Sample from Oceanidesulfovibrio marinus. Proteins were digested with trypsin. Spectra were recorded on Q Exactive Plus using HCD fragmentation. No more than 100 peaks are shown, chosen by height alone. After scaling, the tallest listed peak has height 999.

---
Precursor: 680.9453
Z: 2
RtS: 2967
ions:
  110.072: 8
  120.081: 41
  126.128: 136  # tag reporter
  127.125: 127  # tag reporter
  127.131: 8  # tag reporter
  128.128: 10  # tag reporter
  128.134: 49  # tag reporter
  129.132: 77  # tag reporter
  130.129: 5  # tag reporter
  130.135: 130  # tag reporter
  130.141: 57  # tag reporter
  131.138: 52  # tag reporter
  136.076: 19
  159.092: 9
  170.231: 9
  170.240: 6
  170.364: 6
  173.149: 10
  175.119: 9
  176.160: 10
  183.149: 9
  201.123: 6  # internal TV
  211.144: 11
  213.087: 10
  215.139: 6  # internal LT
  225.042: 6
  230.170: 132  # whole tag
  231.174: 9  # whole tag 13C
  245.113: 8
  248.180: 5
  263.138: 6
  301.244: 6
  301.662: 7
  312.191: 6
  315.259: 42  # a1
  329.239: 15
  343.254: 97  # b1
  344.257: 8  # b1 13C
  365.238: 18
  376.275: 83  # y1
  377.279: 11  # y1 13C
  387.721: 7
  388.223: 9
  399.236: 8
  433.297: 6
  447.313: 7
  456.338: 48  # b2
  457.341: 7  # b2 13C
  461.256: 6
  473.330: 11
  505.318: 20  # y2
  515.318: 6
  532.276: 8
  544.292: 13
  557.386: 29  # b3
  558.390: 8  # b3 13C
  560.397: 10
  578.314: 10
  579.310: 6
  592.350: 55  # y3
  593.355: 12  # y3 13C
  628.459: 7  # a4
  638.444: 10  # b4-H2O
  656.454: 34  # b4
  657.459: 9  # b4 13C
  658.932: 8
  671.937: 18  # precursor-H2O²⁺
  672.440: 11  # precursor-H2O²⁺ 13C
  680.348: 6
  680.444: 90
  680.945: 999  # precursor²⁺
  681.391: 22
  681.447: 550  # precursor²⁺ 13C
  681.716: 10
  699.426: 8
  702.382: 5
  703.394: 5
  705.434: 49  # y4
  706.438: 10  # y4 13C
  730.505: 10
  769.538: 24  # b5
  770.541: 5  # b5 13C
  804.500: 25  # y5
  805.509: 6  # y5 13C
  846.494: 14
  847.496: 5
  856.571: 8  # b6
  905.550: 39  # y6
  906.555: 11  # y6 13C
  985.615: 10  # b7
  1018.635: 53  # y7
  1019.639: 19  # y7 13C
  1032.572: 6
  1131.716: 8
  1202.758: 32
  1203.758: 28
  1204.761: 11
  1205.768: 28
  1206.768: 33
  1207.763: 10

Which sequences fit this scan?
[+229.1629]-ILTVLSEK[+229.1629] 99%